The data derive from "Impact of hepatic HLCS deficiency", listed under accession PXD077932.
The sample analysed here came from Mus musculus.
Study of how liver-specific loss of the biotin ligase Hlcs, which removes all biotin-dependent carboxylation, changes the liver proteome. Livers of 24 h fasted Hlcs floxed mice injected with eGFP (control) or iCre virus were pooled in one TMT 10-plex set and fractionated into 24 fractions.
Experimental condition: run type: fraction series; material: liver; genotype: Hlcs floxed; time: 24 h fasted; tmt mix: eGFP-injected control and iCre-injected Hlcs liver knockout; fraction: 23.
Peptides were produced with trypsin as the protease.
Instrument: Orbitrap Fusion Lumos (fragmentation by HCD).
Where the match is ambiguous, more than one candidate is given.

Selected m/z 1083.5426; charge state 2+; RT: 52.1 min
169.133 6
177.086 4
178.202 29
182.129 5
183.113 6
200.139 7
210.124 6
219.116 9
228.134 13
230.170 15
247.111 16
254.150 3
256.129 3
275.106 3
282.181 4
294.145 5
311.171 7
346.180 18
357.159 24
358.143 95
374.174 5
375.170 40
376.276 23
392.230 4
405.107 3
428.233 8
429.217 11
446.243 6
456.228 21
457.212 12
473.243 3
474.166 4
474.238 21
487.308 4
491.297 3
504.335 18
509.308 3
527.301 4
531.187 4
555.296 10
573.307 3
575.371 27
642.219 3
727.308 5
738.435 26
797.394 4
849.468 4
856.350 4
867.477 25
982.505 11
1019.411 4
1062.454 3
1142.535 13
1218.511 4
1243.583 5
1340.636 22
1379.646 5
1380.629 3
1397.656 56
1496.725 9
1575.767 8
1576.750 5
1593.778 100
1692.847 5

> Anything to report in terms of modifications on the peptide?
Yes, the peptide carries oxidation on M3, carbamidomethylation on C11 and a TMT 6/10/11-plex tag on K17.

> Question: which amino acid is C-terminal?
Residue: lysine (K).

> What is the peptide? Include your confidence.
QVM[+15.9949]VVPVGPTC[+57.0215]DEYAQK[+229.1629]
Confidence in the match: confident, 99%
Alternative assignments: none

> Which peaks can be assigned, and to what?
y1 376.276, y2 504.335, y3 575.371, y4 738.435, y5 867.477, y6 982.505, y7 1142.535, y8 1243.583, y9 1340.636, y10 1397.656, y11 1496.725, y12 1593.778, y12^2 797.394, y13 1692.847, b2 228.134, b3 375.170, b4 474.238, b5 573.307, y2-NH3 487.308, y5-H2O 849.468, y10-H2O 1379.646, y10-NH3 1380.629, y12-H2O 1575.767, y12-NH3 1576.750, b2-H2O 210.124, b3-CH4SO 311.171, b3-H2O 357.159, b3-NH3 358.143, b4-H2O 456.228, b4-NH3 457.212, b5-CH4SO 509.308, b5-H2O 555.296, a2 200.139, a4 446.243, internal-VM[+15.9949]-CO 219.116, internal-VM[+15.9949] 247.111, internal-PVG 254.150, internal-GPT 256.129, internal-VM[+15.9949]V 346.180, internal-C[+57.0215]DE 405.107, internal-PTC[+57.0215]D 474.166, tag ion 230.170

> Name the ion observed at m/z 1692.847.
m/z 1692.847: y13, the last 13 residues (VPVGPTCDEYAQK), charge 1+.

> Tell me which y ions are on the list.
y1, y2, y3, y4, y5, y6, y7, y8, y9, y10, y11, y12 and y13.

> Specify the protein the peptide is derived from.
Threonine--tRNA ligase 1, cytoplasmic (Tars1, Q9D0R2), residues 619 to 635.